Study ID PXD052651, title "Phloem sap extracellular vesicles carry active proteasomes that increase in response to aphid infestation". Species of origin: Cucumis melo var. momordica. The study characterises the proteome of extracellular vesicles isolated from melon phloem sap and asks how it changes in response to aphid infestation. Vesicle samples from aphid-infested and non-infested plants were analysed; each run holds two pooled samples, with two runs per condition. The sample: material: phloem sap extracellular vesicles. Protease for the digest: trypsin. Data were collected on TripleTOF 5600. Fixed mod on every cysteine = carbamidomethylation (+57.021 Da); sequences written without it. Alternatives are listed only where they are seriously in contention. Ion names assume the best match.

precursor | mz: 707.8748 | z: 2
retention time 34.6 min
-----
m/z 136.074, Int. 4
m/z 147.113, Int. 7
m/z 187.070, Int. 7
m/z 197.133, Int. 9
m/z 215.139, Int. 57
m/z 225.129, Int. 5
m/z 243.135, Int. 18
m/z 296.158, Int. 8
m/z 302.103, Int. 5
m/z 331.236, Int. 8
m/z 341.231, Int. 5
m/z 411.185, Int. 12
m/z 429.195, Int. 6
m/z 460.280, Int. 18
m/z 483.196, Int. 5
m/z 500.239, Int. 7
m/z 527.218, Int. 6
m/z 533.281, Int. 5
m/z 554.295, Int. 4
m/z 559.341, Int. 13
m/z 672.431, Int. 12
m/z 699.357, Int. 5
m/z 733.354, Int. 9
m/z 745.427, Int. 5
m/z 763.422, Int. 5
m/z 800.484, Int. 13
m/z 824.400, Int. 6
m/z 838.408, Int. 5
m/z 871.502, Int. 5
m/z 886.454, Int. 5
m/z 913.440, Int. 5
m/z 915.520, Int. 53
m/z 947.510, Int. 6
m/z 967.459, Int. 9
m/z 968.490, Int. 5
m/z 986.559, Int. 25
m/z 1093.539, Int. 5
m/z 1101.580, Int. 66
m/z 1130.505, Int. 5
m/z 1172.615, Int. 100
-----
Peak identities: [(147.11, "y1+ +K"), (331.24, "y3+ +AI"), (460.28, "y4+ +E"), (559.34, "y5+ +V"), (672.43, "y6+ +L"), (800.48, "y7+ +Q"), (915.52, "y8+ +D"), (986.56, "y9+ +A"), (1101.58, "y10+ +D"), (1172.62, "y11+ +A"), (243.14, "b2+ +EI"), (429.20, "b4+ +AD"), (500.24, "b5+ +A"), (296.16, "b3-H2O+"), (411.19, "b4-H2O+"), (838.41, "b8-H2O+"), (215.14, "a2+"), (699.36, "p-NH3++"), (187.07, "internal-AD")]
First choice: EIADADQLVEAIK
Reliability: 0.99
Not ruled out: none found
PTMs: none; Elemental formula: C61H103N15O23; Calculated mass: 1413.7351 Da; Precursor error: -0.1 ppm; Backbone bonds with an ion: 10 of 12; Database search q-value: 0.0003; Organism: Cucumis melo; Measured neutral mass: 1413.735 Da; Order not shown by the fragments: E1-I2, A11-I12